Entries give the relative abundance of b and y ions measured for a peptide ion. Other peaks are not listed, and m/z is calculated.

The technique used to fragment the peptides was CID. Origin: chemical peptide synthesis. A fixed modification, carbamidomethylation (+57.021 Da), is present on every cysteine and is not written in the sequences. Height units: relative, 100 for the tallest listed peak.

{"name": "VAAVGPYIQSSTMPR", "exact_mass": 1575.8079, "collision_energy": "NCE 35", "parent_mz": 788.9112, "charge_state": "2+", "ms2": [
  {"mz": 242.150, "relInt": 8, "label": "b3"},
  {"mz": 272.172, "relInt": 15, "label": "y2"},
  {"mz": 341.218, "relInt": 12, "label": "b4"},
  {"mz": 398.240, "relInt": 10, "label": "b5"},
  {"mz": 403.212, "relInt": 9, "label": "y3"},
  {"mz": 495.293, "relInt": 2, "label": "b6"},
  {"mz": 504.260, "relInt": 7, "label": "y4"},
  {"mz": 541.769, "relInt": 2, "label": "y9^2"},
  {"mz": 590.295, "relInt": 18, "label": "y10^2"},
  {"mz": 591.292, "relInt": 11, "label": "y5"},
  {"mz": 618.806, "relInt": 40, "label": "y11^2"},
  {"mz": 658.356, "relInt": 11, "label": "b7"},
  {"mz": 668.340, "relInt": 61, "label": "y12^2"},
  {"mz": 678.324, "relInt": 24, "label": "y6"},
  {"mz": 703.858, "relInt": 33, "label": "y13^2"},
  {"mz": 739.377, "relInt": 9, "label": "y14^2"},
  {"mz": 771.440, "relInt": 62, "label": "b8"},
  {"mz": 806.383, "relInt": 30, "label": "y7"},
  {"mz": 899.499, "relInt": 10, "label": "b9"},
  {"mz": 919.467, "relInt": 13, "label": "y8"},
  {"mz": 986.531, "relInt": 6, "label": "b10"},
  {"mz": 1073.563, "relInt": 4, "label": "b11"},
  {"mz": 1082.530, "relInt": 3, "label": "y9"},
  {"mz": 1174.610, "relInt": 5, "label": "b12"},
  {"mz": 1179.583, "relInt": 73, "label": "y10"},
  {"mz": 1236.604, "relInt": 100, "label": "y11"},
  {"mz": 1305.651, "relInt": 18, "label": "b13"},
  {"mz": 1335.673, "relInt": 9, "label": "y12"},
  {"mz": 1402.703, "relInt": 2, "label": "b14"},
  {"mz": 1406.710, "relInt": 1, "label": "y13"}
]}

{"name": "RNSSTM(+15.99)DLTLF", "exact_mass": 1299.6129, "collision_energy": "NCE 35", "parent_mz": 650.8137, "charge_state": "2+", "ms2": [
  {"mz": 279.170, "relInt": 25, "label": "y2"},
  {"mz": 380.218, "relInt": 8, "label": "y3"},
  {"mz": 461.208, "relInt": 6, "label": "b8^2"},
  {"mz": 493.302, "relInt": 14, "label": "y4"},
  {"mz": 511.732, "relInt": 42, "label": "b9^2"},
  {"mz": 546.263, "relInt": 8, "label": "b5"},
  {"mz": 568.274, "relInt": 100, "label": "b10^2"},
  {"mz": 608.329, "relInt": 3, "label": "y5"},
  {"mz": 693.298, "relInt": 6, "label": "b6"},
  {"mz": 808.325, "relInt": 6, "label": "b7"},
  {"mz": 921.409, "relInt": 36, "label": "b8"},
  {"mz": 1022.457, "relInt": 61, "label": "b9"},
  {"mz": 1135.541, "relInt": 11, "label": "b10"}
]}

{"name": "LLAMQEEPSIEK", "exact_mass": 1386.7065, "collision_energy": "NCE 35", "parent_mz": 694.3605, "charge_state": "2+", "ms2": [
  {"mz": 227.175, "relInt": 23, "label": "b2"},
  {"mz": 276.155, "relInt": 12, "label": "y2"},
  {"mz": 298.213, "relInt": 28, "label": "b3"},
  {"mz": 389.239, "relInt": 5, "label": "y3"},
  {"mz": 416.208, "relInt": 2, "label": "y7^2"},
  {"mz": 429.253, "relInt": 11, "label": "b4"},
  {"mz": 476.271, "relInt": 7, "label": "y4"},
  {"mz": 480.238, "relInt": 16, "label": "y8^2"},
  {"mz": 545.758, "relInt": 14, "label": "y9^2"},
  {"mz": 557.312, "relInt": 19, "label": "b5"},
  {"mz": 573.324, "relInt": 100, "label": "y5"},
  {"mz": 581.276, "relInt": 46, "label": "y10^2"},
  {"mz": 637.818, "relInt": 22, "label": "y11^2"},
  {"mz": 686.354, "relInt": 23, "label": "b6"},
  {"mz": 702.367, "relInt": 26, "label": "y6"},
  {"mz": 815.397, "relInt": 42, "label": "b7"},
  {"mz": 831.409, "relInt": 82, "label": "y7"},
  {"mz": 912.450, "relInt": 4, "label": "b8"},
  {"mz": 959.468, "relInt": 75, "label": "y8"},
  {"mz": 999.482, "relInt": 3, "label": "b9"},
  {"mz": 1090.509, "relInt": 51, "label": "y9"},
  {"mz": 1112.566, "relInt": 21, "label": "b10"},
  {"mz": 1161.546, "relInt": 82, "label": "y10"},
  {"mz": 1241.608, "relInt": 15, "label": "b11"},
  {"mz": 1274.630, "relInt": 1, "label": "y11"}
]}

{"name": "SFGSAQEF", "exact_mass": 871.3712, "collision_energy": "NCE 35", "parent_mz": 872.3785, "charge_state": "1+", "ms2": [
  {"mz": 292.129, "relInt": 1, "label": "b3"},
  {"mz": 295.129, "relInt": 3, "label": "y2"},
  {"mz": 379.161, "relInt": 3, "label": "b4"},
  {"mz": 423.187, "relInt": 20, "label": "y3"},
  {"mz": 450.198, "relInt": 8, "label": "b5"},
  {"mz": 494.225, "relInt": 5, "label": "y4"},
  {"mz": 578.257, "relInt": 37, "label": "b6"},
  {"mz": 581.257, "relInt": 5, "label": "y5"},
  {"mz": 638.278, "relInt": 37, "label": "y6"},
  {"mz": 707.299, "relInt": 100, "label": "b7"},
  {"mz": 785.346, "relInt": 1, "label": "y7"}
]}

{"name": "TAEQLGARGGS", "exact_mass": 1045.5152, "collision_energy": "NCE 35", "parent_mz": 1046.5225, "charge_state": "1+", "ms2": [
  {"mz": 504.252, "relInt": 6, "label": "y6"},
  {"mz": 543.277, "relInt": 9, "label": "b5"},
  {"mz": 600.299, "relInt": 7, "label": "b6"},
  {"mz": 617.337, "relInt": 6, "label": "y7"},
  {"mz": 671.336, "relInt": 6, "label": "b7"},
  {"mz": 745.395, "relInt": 100, "label": "y8"},
  {"mz": 827.437, "relInt": 78, "label": "b8"},
  {"mz": 874.438, "relInt": 13, "label": "y9"},
  {"mz": 884.458, "relInt": 19, "label": "b9"},
  {"mz": 941.480, "relInt": 98, "label": "b10"},
  {"mz": 945.475, "relInt": 9, "label": "y10"}
]}

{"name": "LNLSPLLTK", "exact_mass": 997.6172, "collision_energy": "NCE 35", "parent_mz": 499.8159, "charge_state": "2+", "ms2": [
  {"mz": 147.113, "relInt": 1, "label": "y1"},
  {"mz": 228.134, "relInt": 67, "label": "b2"},
  {"mz": 248.160, "relInt": 6, "label": "y2"},
  {"mz": 341.218, "relInt": 30, "label": "b3"},
  {"mz": 361.245, "relInt": 3, "label": "y3"},
  {"mz": 386.252, "relInt": 4, "label": "y7^2"},
  {"mz": 428.250, "relInt": 12, "label": "b4"},
  {"mz": 443.274, "relInt": 5, "label": "y8^2"},
  {"mz": 474.329, "relInt": 1, "label": "y4"},
  {"mz": 571.381, "relInt": 61, "label": "y5"},
  {"mz": 638.387, "relInt": 1, "label": "b6"},
  {"mz": 658.413, "relInt": 82, "label": "y6"},
  {"mz": 751.471, "relInt": 3, "label": "b7"},
  {"mz": 771.497, "relInt": 100, "label": "y7"},
  {"mz": 852.519, "relInt": 2, "label": "b8"},
  {"mz": 885.540, "relInt": 10, "label": "y8"}
]}

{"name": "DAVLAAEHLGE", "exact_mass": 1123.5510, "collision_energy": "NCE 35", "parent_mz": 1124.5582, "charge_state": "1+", "ms2": [
  {"mz": 455.225, "relInt": 9, "label": "y4"},
  {"mz": 470.261, "relInt": 1, "label": "b5"},
  {"mz": 541.298, "relInt": 3, "label": "b6"},
  {"mz": 584.267, "relInt": 4, "label": "y5"},
  {"mz": 655.305, "relInt": 5, "label": "y6"},
  {"mz": 670.341, "relInt": 7, "label": "b7"},
  {"mz": 726.342, "relInt": 5, "label": "y7"},
  {"mz": 807.400, "relInt": 52, "label": "b8"},
  {"mz": 839.426, "relInt": 7, "label": "y8"},
  {"mz": 920.484, "relInt": 100, "label": "b9"},
  {"mz": 938.494, "relInt": 3, "label": "y9"},
  {"mz": 977.505, "relInt": 29, "label": "b10"},
  {"mz": 1009.531, "relInt": 9, "label": "y10"}
]}

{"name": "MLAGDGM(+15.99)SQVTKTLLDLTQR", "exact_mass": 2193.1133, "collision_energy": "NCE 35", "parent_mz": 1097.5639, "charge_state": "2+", "ms2": [
  {"mz": 517.309, "relInt": 83, "label": "y4"},
  {"mz": 632.336, "relInt": 33, "label": "y5"},
  {"mz": 725.357, "relInt": 8, "label": "b14^2"},
  {"mz": 745.420, "relInt": 33, "label": "y6"},
  {"mz": 853.959, "relInt": 100, "label": "y15^2"},
  {"mz": 858.504, "relInt": 42, "label": "y7"},
  {"mz": 907.365, "relInt": 25, "label": "b9"},
  {"mz": 939.983, "relInt": 25, "label": "y17^2"},
  {"mz": 959.552, "relInt": 75, "label": "y8"},
  {"mz": 975.502, "relInt": 42, "label": "y18^2"},
  {"mz": 1006.433, "relInt": 17, "label": "b10"},
  {"mz": 1032.044, "relInt": 17, "label": "y19^2"},
  {"mz": 1087.647, "relInt": 25, "label": "y9"},
  {"mz": 1188.695, "relInt": 75, "label": "y10"},
  {"mz": 1235.576, "relInt": 8, "label": "b12"},
  {"mz": 1287.763, "relInt": 25, "label": "y11"},
  {"mz": 1415.822, "relInt": 17, "label": "y12"},
  {"mz": 1502.854, "relInt": 17, "label": "y13"},
  {"mz": 1562.792, "relInt": 8, "label": "b15"},
  {"mz": 1677.819, "relInt": 50, "label": "b16"},
  {"mz": 1891.950, "relInt": 25, "label": "b18"}
]}

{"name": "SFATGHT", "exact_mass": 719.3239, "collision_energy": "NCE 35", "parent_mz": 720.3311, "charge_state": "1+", "ms2": [
  {"mz": 257.124, "relInt": 8, "label": "y2"},
  {"mz": 314.146, "relInt": 8, "label": "y3"},
  {"mz": 407.193, "relInt": 1, "label": "b4"},
  {"mz": 415.194, "relInt": 15, "label": "y4"},
  {"mz": 486.231, "relInt": 16, "label": "y5"},
  {"mz": 601.273, "relInt": 100, "label": "b6"},
  {"mz": 633.299, "relInt": 2, "label": "y6"}
]}

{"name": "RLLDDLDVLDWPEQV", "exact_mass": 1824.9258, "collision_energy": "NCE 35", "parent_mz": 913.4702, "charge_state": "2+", "ms2": [
  {"mz": 472.240, "relInt": 53, "label": "y4"},
  {"mz": 498.303, "relInt": 2, "label": "b4"},
  {"mz": 613.330, "relInt": 3, "label": "b5"},
  {"mz": 658.320, "relInt": 32, "label": "y5"},
  {"mz": 677.854, "relInt": 1, "label": "b11^2"},
  {"mz": 726.414, "relInt": 8, "label": "b6"},
  {"mz": 773.346, "relInt": 9, "label": "y6"},
  {"mz": 790.901, "relInt": 1, "label": "b13^2"},
  {"mz": 841.441, "relInt": 10, "label": "b7"},
  {"mz": 854.931, "relInt": 20, "label": "b14^2"},
  {"mz": 886.430, "relInt": 15, "label": "y7"},
  {"mz": 940.510, "relInt": 34, "label": "b8"},
  {"mz": 985.499, "relInt": 4, "label": "y8"},
  {"mz": 1053.594, "relInt": 33, "label": "b9"},
  {"mz": 1100.526, "relInt": 2, "label": "y9"},
  {"mz": 1168.621, "relInt": 41, "label": "b10"},
  {"mz": 1213.610, "relInt": 1, "label": "y10"},
  {"mz": 1354.700, "relInt": 100, "label": "b11"},
  {"mz": 1580.796, "relInt": 6, "label": "b13"}
]}

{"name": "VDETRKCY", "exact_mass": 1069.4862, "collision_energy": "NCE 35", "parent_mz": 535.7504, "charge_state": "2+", "ms2": [
  {"mz": 182.081, "relInt": 2, "label": "y1"},
  {"mz": 215.103, "relInt": 9, "label": "b2"},
  {"mz": 342.112, "relInt": 14, "label": "y2"},
  {"mz": 344.145, "relInt": 2, "label": "b3"},
  {"mz": 364.181, "relInt": 9, "label": "y5^2"},
  {"mz": 428.703, "relInt": 100, "label": "y6^2"},
  {"mz": 445.193, "relInt": 50, "label": "b4"},
  {"mz": 470.207, "relInt": 5, "label": "y3"},
  {"mz": 486.216, "relInt": 50, "label": "y7^2"},
  {"mz": 601.294, "relInt": 6, "label": "b5"},
  {"mz": 626.308, "relInt": 4, "label": "y4"},
  {"mz": 727.356, "relInt": 15, "label": "y5"},
  {"mz": 729.389, "relInt": 23, "label": "b6"},
  {"mz": 856.398, "relInt": 12, "label": "y6"},
  {"mz": 971.425, "relInt": 6, "label": "y7"}
]}